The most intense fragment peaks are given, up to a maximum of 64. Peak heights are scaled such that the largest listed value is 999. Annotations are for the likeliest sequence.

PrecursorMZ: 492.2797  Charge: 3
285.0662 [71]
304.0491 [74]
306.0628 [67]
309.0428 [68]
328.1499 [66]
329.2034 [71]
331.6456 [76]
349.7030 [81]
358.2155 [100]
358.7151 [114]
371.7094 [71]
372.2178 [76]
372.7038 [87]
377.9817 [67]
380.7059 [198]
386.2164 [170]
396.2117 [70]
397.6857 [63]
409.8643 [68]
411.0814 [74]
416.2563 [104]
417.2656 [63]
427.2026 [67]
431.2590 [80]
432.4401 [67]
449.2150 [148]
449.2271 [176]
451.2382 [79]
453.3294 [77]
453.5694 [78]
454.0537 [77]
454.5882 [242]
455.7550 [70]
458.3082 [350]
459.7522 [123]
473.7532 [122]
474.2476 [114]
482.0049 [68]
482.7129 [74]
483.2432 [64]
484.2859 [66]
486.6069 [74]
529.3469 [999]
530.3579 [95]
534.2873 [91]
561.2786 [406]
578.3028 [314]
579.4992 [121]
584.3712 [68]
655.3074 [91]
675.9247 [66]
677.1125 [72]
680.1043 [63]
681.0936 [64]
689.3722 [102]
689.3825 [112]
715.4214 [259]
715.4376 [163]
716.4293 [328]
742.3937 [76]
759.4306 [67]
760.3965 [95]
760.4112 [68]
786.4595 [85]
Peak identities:
mz,ion
529.35,y5
561.28,b5
458.31,y4
715.42,y6
380.71,b7^2
386.22,internal KAW
473.75,b8^2
689.37,b6
358.22,y6^2
786.46,y7
349.70,y6-NH3^2
742.39,b7-H2O
486.61,p-NH3^3
371.71,b7-H2O^2
760.41,b7
Possible sequences:
- GERAFKAWAVARL, 90%
Modifications: none | Elemental formula: C68H107N21O16 | Calculated mass: 1473.8205 Da | Error: -2.2 ppm | Intensity explained: 40% | Bond coverage: 5 of 12 | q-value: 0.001

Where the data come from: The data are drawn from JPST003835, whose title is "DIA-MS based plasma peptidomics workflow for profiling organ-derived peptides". The sample was prepared from Mus musculus. Sample details: material: muscle; extract: endogenous peptide extract. Keep in mind that nobody digested this sample with a protease before measuring it. The instrument was timsTOF HT.